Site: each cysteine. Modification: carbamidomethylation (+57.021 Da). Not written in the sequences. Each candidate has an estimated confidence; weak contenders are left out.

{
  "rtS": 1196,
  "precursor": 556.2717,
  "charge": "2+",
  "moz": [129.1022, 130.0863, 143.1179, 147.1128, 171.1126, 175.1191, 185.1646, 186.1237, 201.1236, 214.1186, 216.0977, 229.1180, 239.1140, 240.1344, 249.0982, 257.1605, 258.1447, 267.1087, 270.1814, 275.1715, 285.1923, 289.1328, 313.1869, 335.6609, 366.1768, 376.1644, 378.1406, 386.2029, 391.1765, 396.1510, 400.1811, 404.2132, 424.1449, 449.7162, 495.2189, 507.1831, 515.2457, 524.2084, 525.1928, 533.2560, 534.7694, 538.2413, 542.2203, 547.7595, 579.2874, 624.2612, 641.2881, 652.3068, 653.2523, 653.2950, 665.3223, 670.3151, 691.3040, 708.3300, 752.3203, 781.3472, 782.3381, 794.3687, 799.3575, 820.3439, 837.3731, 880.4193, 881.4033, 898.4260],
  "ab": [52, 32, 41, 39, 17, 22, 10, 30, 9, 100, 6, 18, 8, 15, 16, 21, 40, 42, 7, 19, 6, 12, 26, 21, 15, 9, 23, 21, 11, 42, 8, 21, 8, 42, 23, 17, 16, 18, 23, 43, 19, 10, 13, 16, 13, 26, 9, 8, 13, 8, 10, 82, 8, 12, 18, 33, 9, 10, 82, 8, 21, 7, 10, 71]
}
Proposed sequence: (+43.01)-GIVEHEEQK - secure, 99%
Formula: C46H74N14O18
Calculated mass: 1110.5306 Da
Intensity explained: 79%
Cleavages seen: 7 of 8
Protein match: Splicing factor C9orf78 (C9orf78, Q9NZ63)
Protein positions: 128-136
Taxon: Homo sapiens
Precursor neutral mass: 1110.529 Da
Residues the ladder does not order: G1-I2
Assigned peaks: 147.1128 y1, 275.1715 y2, 404.2132 y3, 533.2560 y4, 670.3151 y5, 335.6609 y5^2+, 799.3575 y6, 400.1811 y6^2+, 898.4260 y7, 449.7162 y7^2+, 214.1186 b2, 313.1869 b3, 579.2874 b5, 708.3300 b6, 837.3731 b7, 129.1022 y1-18, 130.0863 y1-17, 257.1605 y2-18, 258.1447 y2-17, 386.2029 y3-18, 515.2457 y4-18, 652.3068 y5-18, 653.2950 y5-17, 781.3472 y6-18, 782.3381 y6-17, 391.1765 y6-18^2+, 880.4193 y7-18, 881.4033 y7-17, 186.1237 a2, 285.1923 a3, 547.7595 p-17^2+, 201.1236 int VE-28, 229.1180 int VE, 239.1140 int EH-28, 249.0982 int EH-18, 267.1087 int EH, 366.1768 int VEH, 378.1406 int EHE-18, 396.1510 int EHE, 495.2189 int VEHE, 524.2084 int HEEQ, 525.1928 int EHEE

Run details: This one is from Homo sapiens. Recorded for this sample: clinical group: histologically normal; time: adult; material: CD4+ T cells; extract: basic reversed-phase peptide fractionation; method: basic reversed-phase fractionation, LTQ Orbitrap Elite; fraction: 03. The peptides come from proteins digested with trypsin. MS2 fragmentation method: HCD.